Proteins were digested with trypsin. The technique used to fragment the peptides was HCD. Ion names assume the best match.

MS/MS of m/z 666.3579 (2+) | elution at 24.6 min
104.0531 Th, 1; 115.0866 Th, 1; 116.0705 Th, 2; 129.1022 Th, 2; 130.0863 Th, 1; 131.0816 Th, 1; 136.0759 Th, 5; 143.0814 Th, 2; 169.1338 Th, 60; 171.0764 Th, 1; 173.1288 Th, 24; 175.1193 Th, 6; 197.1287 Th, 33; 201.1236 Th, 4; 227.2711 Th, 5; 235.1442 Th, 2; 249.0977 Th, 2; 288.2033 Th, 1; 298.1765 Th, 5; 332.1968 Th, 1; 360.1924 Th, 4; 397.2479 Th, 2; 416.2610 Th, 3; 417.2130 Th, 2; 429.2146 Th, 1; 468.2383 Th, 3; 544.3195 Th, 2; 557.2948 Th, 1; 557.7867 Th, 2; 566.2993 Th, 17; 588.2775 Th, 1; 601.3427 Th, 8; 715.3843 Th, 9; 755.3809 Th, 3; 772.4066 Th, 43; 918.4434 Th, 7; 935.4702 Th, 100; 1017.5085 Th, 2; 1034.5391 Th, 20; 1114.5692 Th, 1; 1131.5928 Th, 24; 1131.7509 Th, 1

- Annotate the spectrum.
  {"y8": 935.4702, "internal PV-CO": 169.1338, "y7": 772.4066, "internal PV": 197.1287, "a2": 173.1288, "y10": 1131.5928, "y9": 1034.5391, "y10++": 566.2993, "y6": 715.3843, "y5": 601.3427, "y8-NH3": 918.4434, "y1": 175.1193, "b3": 298.1765, "Y immonium": 136.0759, "b2": 201.1236, "internal PVY": 360.1924, "y8++": 468.2383, "y7-NH3": 755.3809, "y3": 416.2610, "b4": 397.2479, "y10-NH3++": 557.7867, "y4": 544.3195, "y9-NH3": 1017.5085, "internal PVYG": 417.2130, "y2": 288.2033, "y10-NH3": 1114.5692, "internal PVYGNG": 588.2775}

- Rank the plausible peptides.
  SLPVYGNGQQIR - 99%